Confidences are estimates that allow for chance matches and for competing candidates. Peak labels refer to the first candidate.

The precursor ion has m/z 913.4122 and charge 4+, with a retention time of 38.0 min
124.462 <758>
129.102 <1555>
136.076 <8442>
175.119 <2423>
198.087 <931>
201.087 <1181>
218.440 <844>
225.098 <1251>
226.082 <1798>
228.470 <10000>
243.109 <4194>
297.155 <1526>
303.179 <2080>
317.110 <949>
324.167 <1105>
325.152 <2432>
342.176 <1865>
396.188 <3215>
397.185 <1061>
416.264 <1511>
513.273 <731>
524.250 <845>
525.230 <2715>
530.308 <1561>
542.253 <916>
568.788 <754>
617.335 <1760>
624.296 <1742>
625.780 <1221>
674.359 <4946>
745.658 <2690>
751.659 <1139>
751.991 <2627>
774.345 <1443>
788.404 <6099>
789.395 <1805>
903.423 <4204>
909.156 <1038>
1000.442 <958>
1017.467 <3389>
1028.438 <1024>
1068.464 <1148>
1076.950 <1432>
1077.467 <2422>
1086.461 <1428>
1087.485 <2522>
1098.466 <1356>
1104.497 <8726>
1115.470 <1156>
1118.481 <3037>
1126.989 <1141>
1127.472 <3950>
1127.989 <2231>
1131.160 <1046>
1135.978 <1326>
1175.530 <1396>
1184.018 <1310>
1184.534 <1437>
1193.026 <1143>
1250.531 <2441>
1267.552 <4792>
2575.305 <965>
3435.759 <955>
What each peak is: 136.076: Imm-Y, 175.119: y1, 201.087: int AE, 225.098: b2-H2O, 226.082: b2-NH3, 243.109: b2, 303.179: y2, 317.110: int SND, 324.167: b3-H2O, 325.152: b3-NH3, 342.176: b3, 396.188: b4-NH3, 416.264: y3, 513.273: y4-NH3, 524.250: b5-H2O, 525.230: b5-NH3, 530.308: y4, 542.253: b5, 617.335: y5, 624.296: b6-NH3, 625.780: y11-NH3 2+, 674.359: y6, 788.404: y7, 903.423: y8, 909.156: precursor-NH3 4+, 1000.442: y9-NH3, 1017.467: y9, 1028.438: b19 2+, 1076.950: b20-NH3 2+, 1087.485: y10-NH3, 1104.497: y10, 1126.989: b21-H2O 2+, 1127.472: b21-NH3 2+, 1135.978: b21 2+, 1184.018: b22-NH3 2+, 1250.531: y11-NH3, 1267.552: y11
Likeliest peptide: QNVAEVESSKNASEDNHSENTLYSNDNGSNLQR [0.99]
Mods: none
Bonds covered: 16 of 32
Measured neutral mass: 3649.620 Da

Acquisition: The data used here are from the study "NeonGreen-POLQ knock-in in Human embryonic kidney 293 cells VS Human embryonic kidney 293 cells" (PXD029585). Material from Homo sapiens was analysed. Nuclear extracts (5 mg) immunoprecipitated with mNeonGreen-Trap magnetic agarose beads, on-bead trypsin/LysC digestion, C18 StageTip desalting; label-free nanoLC-MS/MS on Orbitrap Exploris 480. Proteins were digested with trypsin. Acquired on Orbitrap Exploris 480 with HCD.